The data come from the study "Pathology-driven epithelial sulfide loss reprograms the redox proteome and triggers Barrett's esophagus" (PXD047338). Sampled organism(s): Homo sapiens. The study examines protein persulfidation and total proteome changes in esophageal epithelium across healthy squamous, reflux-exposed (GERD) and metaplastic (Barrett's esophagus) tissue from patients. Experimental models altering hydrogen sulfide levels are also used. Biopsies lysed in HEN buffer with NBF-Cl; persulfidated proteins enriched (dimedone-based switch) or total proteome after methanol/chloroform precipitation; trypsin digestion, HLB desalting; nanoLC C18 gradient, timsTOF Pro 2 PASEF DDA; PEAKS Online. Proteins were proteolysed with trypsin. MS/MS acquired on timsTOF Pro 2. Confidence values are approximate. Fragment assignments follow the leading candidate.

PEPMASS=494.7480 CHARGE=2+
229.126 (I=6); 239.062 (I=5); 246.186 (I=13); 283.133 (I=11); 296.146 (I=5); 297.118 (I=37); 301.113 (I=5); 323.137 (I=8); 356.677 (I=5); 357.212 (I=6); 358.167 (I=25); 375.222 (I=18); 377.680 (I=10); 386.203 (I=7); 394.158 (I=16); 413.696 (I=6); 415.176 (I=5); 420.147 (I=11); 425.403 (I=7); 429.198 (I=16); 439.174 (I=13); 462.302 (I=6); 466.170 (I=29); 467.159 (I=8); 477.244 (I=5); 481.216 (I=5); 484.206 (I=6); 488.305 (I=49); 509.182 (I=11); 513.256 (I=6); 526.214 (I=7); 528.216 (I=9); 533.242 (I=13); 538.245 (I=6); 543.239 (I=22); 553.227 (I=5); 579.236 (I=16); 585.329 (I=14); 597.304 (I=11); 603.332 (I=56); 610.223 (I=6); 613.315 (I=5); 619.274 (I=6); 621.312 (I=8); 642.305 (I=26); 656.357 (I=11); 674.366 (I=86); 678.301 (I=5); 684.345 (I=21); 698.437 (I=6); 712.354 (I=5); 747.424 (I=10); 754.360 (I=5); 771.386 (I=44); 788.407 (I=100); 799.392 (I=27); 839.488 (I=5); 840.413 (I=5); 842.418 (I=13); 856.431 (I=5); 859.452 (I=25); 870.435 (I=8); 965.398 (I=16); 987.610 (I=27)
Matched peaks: 246.186 -> y2, 297.118 -> b3-18, 301.113 -> internal NAD, 357.212 -> y3-18, 375.222 -> y3, 386.203 -> y7-17^2, 429.198 -> internal ADLE, 488.305 -> y4, 585.329 -> y5-18, 603.332 -> y5, 656.357 -> y6-18, 674.366 -> y6, 771.386 -> y7-17, 788.407 -> y7, 842.418 -> y8-17, 859.452 -> y8
Proposed peptide: EANADLEVK 99%
Molecular formula: C41H69N11O17
Error: -5.9 ppm
Matched intensity: 50%
Measured neutral mass: 987.481 Da
Termini: one end was not made by the enzyme
Order not shown by the fragments: V8-K9